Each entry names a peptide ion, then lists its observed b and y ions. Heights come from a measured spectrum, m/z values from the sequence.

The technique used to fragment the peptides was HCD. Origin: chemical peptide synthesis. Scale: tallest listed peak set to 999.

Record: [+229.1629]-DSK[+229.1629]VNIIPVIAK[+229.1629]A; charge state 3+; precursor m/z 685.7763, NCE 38
- "345.197","60" [b_1]
- "395.247","30" [b_3++]
- "414.281","10" [y_6++]
- "432.229","10" [b_2]
- "444.781","60" [b_4++]
- "447.313","120" [y_2]
- "501.803","999" [b_5++]
- "518.350","190" [y_3]
- "558.345","559" [b_6++]
- "614.887","260" [b_7++]
- "631.434","150" [y_4]
- "663.413","10" [b_8++]
- "712.948","20" [b_9++]
- "730.502","50" [y_5]
- "789.487","10" [b_3]
- "827.555","370" [y_6]
- "940.639","30" [y_7]
- "1002.598","60" [b_5]
- "1115.682","30" [b_6]
- "1228.767","30" [b_7]

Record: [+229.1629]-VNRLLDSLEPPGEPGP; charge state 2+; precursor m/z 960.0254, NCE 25
- "116.071","30" [y_1]
- "173.092","60" [y_2]
- "270.145","649" [y_3]
- "329.239","20" [b_1]
- "399.187","20" [y_4]
- "553.262","50" [y_6]
- "635.372","40" [b_9++]
- "650.314","999" [y_7]
- "683.898","40" [b_10++]
- "732.425","20" [b_11++]
- "760.935","30" [b_12++]
- "779.357","40" [y_8]
- "825.457","739" [b_13++]
- "873.983","40" [b_14++]
- "902.494","190" [b_15++]
- "940.578","180" [b_6]
- "979.473","50" [y_10]
- "1027.610","20" [b_7]
- "1140.694","50" [b_8]
- "1269.736","669" [b_9]
- "1366.789","40" [b_10]
- "1649.906","220" [b_13]

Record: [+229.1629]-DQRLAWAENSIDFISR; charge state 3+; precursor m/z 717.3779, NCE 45
- "175.119","969" [y_1]
- "262.151","200" [y_2]
- "315.182","270" [b_3++]
- "345.197","729" [b_1]
- "371.724","40" [b_4++]
- "375.235","110" [y_3]
- "407.243","140" [b_5++]
- "473.256","160" [b_2]
- "500.282","150" [b_6++]
- "522.303","999" [y_4]
- "535.801","140" [b_7++]
- "600.322","300" [b_8++]
- "629.357","50" [b_3]
- "637.330","230" [y_5]
- "657.344","390" [b_9++]
- "700.860","210" [b_10++]
- "742.441","40" [b_4]
- "750.414","110" [y_6]
- "813.478","100" [b_5]
- "814.915","270" [b_12++]
- "837.446","160" [y_7]
- "839.439","30" [y_14++]
- "903.468","80" [y_15++]
- "951.489","170" [y_8]
- "999.557","50" [b_6]
- "1070.594","50" [b_7]
- "1080.532","110" [y_9]
- "1151.569","150" [y_10]
- "1199.637","70" [b_8]
- "1337.648","70" [y_11]
- "1400.712","30" [b_10]
- "1408.686","70" [y_12]